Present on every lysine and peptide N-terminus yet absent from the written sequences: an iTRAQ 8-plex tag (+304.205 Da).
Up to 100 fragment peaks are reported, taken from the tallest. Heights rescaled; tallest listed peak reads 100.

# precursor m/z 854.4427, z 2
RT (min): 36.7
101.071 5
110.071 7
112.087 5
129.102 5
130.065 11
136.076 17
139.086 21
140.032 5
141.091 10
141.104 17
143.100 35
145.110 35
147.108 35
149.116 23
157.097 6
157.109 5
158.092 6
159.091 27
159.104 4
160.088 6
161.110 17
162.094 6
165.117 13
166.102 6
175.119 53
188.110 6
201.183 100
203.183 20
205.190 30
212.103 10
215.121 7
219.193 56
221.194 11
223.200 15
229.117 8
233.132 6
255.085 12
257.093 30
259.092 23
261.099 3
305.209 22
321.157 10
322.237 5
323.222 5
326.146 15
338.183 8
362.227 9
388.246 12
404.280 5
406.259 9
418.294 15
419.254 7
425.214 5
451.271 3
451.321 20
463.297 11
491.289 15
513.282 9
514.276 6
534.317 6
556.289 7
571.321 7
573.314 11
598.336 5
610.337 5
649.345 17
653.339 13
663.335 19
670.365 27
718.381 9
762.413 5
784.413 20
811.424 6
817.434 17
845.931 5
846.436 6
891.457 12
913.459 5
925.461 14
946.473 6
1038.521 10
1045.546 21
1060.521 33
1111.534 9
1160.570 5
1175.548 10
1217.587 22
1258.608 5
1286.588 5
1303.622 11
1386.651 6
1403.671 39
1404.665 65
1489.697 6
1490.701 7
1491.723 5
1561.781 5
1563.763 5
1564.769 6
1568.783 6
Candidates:
1. WGDVEFPPPFGR (confidence 0.99)
Modified residues: only the fixed ones; Calculated monoisotopic mass: 1706.8723 Da; Precursor mass error: -0.9 ppm; Intensity explained: 24%; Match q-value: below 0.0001; Precursor neutral mass: 1706.871 Da; Stretches of unproven order: P8-G11
Marked peaks:
m/z 112.087: Imm-R-17
m/z 157.109: y1-18
m/z 158.092: y1-17
m/z 159.091: Imm-W
m/z 175.119: y1
m/z 305.209: whole tag
m/z 463.297: a1
m/z 491.289: b1
m/z 514.276: y9-18^2
m/z 556.289: y5-17
m/z 573.314: y5
m/z 653.339: y6-17
m/z 663.335: b3
m/z 670.365: y6
m/z 762.413: b4
m/z 817.434: y7
m/z 845.931: parent-17^2
m/z 846.436: parent-17^2 13C
m/z 891.457: b5
m/z 946.473: y8
m/z 1038.521: b6
m/z 1045.546: y9
m/z 1160.570: y10
m/z 1217.587: y11

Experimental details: The origin of the sample is Acanthochromis polyacanthus. Sample conditions: material: whole brain; time: juvenile, 5 weeks old; extract: protein, tryptic peptides, SCX fractionated; mixed channels: control and elevated CO2 (short-term, long-term, inter-generational) for sensitive and tolerant parental phenotypes. The digesting enzyme was trypsin. The data come from Q Exactive HF.